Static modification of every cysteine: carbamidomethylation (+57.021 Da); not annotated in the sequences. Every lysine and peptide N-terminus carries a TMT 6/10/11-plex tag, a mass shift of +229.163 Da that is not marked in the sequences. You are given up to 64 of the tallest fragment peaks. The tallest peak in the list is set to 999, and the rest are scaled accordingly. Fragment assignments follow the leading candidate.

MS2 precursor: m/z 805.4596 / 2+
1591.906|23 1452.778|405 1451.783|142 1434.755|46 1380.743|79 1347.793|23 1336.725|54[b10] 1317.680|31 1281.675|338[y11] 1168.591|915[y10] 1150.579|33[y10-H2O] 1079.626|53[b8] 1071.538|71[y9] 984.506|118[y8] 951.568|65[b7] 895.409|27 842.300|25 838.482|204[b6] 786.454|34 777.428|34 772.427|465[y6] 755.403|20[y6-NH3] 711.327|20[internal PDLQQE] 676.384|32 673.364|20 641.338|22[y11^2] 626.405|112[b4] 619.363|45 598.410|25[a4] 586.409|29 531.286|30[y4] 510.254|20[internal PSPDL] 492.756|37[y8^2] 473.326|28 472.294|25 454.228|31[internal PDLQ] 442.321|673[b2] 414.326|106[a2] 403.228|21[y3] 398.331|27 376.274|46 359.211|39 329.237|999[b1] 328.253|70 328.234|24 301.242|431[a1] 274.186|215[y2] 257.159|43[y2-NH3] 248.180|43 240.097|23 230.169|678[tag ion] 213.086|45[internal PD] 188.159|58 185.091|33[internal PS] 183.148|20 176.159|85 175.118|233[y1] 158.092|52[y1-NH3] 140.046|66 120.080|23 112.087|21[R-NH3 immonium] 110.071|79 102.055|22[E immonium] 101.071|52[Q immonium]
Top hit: VLPSPDLQQEVR [99%]
Chemical formula: C68[13C]4H121N18[15N]O22 | Monoisotopic mass: 1608.9038 Da | Intensity explained: 79% | Protein match: Importin N-terminal domain-containing protein (NEMVEDRAFT_v1g248390, A7T0R7) | Location: 1057-1068 | Taxon: Nematostella vectensis | Neutral mass: 1608.905 Da | Residues whose order the peaks leave open: P5-D6

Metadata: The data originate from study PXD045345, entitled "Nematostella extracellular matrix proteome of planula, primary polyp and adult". Sample organism: Nematostella vectensis. Sample conditions: material: decellularized mesoglea (extracellular matrix). For digestion, trypsin was used. Measurements were performed with Q Exactive as the instrument.